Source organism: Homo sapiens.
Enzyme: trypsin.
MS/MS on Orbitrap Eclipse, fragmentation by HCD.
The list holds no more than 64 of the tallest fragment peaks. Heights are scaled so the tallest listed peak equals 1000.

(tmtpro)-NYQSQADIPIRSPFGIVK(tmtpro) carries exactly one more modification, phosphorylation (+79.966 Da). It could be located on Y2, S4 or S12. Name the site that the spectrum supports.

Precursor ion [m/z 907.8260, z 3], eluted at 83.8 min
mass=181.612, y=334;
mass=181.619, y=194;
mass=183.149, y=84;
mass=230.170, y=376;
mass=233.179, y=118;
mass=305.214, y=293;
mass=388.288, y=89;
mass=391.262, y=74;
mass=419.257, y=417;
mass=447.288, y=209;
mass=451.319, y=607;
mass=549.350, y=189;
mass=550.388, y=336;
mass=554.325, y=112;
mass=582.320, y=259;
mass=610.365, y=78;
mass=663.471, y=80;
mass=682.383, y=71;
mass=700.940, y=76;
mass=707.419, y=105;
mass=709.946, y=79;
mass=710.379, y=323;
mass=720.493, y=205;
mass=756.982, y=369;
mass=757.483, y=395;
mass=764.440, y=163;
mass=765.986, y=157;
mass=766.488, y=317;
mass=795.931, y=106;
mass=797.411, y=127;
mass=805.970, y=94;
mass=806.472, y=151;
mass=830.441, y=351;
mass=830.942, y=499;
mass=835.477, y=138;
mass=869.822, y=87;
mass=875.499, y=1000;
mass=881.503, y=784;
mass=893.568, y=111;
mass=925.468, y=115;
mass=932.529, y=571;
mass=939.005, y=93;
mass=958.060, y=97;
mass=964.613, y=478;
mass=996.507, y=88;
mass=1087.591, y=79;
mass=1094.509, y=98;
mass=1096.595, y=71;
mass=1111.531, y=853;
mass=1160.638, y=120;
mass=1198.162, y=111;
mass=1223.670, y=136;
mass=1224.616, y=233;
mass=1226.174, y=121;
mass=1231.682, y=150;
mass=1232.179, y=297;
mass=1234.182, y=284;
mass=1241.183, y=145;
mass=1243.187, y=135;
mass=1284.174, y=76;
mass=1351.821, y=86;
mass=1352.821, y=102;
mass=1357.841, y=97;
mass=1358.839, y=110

Ion evidence (b4 at 797.411, b7 at 1111.531 and b8 at 1224.616) fits S12, not S4. ion(s): b2 at 582.320, b3 at 710.379 and b7 at 1111.531 | fits: S12 | does not fit: Y2. The modified residue is S12: (tmtpro)-NYQSQADIPIRS(ph)PFGIVK(tmtpro).

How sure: 99%
Annotated peaks: y1 451.319; y2 550.388; y3 663.471; y4 720.493; y6 964.613; y11++ 805.970; b1 419.257; b2 582.320; b3 710.379; b4 797.411; b5 925.468; b6 996.507; b7 1111.531; b8 1224.616; b11++ 795.931; y11-H3PO4++ 756.982; b7-NH3 1094.509; b12-H3PO4++ 830.441; a1 391.262; a2 554.325; a3 682.383; cleaved tag 305.214; y11-H3PO4++ isotope 757.483; y11++ isotope 806.472; b12-H3PO4++ isotope 830.942